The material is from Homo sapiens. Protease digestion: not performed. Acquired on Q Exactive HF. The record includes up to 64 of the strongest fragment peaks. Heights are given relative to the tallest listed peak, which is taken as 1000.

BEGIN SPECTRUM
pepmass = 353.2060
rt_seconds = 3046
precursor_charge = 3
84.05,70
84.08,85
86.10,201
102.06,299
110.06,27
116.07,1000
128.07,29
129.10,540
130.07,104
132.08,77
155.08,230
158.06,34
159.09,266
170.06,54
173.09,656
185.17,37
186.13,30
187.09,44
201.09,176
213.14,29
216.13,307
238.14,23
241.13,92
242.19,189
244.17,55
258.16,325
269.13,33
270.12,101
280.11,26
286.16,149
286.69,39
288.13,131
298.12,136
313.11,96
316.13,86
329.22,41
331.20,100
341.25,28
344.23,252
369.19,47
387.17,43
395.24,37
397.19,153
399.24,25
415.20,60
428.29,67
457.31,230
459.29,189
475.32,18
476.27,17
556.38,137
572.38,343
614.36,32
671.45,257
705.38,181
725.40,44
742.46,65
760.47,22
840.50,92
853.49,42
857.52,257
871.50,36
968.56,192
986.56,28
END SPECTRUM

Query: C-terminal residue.
Proline (P)

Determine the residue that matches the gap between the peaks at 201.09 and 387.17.
Gap 186.08: tryptophan (W), residue mass 186.08.

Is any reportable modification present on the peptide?
No.

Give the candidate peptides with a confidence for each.
* AEWVIKSKP (99%)

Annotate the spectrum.
y1 116.07, y2 244.17, y3 331.20, y4 459.29, y5 572.38, y5++ 286.69, y6 671.45, y7 857.52, y8 986.56, b2 201.09, b3 387.17, y7-NH3 840.50, y8-H2O 968.56, a2 173.09, internal KS 216.13, internal IK 242.19, internal WV-CO 258.16, internal WV 286.16, internal EW-CO 288.13, internal EW-H2O 298.12, internal EW 316.13, internal IKS 329.22, internal VIK 341.25, internal KSK 344.23, internal EWV-H2O 397.19, internal WVI 399.24, internal EWV 415.20, internal VIKS 428.29, internal IKSK 457.31, E-H2O immonium 84.05, K-NH3 immonium 84.08, L/I immonium 86.10, E immonium 102.06, W immonium 159.09

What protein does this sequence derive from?
Rho GTPase-activating protein 18 (ARHGAP18, Q8N392), residues 654 to 662.

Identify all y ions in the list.
y1, y2, y3, y4, y5, y6, y7 and y8.

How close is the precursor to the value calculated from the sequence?
Compared with the calculated m/z (353.2062), the error amounts to -0.6 ppm.

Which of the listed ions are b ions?
b2 and b3.